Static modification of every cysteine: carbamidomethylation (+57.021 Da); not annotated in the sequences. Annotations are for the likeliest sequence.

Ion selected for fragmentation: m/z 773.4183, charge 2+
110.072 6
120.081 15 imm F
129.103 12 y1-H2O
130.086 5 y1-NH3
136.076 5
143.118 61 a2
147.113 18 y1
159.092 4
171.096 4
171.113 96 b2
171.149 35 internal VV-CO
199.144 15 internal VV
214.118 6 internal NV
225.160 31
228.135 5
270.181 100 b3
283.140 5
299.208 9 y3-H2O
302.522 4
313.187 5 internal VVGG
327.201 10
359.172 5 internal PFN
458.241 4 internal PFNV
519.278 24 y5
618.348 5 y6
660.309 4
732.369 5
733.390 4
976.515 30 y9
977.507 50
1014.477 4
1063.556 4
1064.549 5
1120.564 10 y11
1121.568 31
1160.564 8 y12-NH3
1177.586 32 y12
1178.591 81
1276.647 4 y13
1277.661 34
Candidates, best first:
* GIVVGGSPFNVSDAVK (0.99)
Mods: none; Chemical formula: C69H112N18O22; Calculated monoisotopic mass: 1544.8199 Da; Mass error: +1.4 ppm; Share of listed intensity explained: 63%; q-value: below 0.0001; Residues whose order the peaks leave open: G1-I2, G6-S7, P8-N10, S12-V15

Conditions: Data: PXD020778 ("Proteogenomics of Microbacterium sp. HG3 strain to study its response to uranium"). The sample was prepared from Microbacterium sp. Conditions of this sample: strain: HG3. Cleavage enzyme: trypsin. Mass spectrometer used: Q Exactive HF.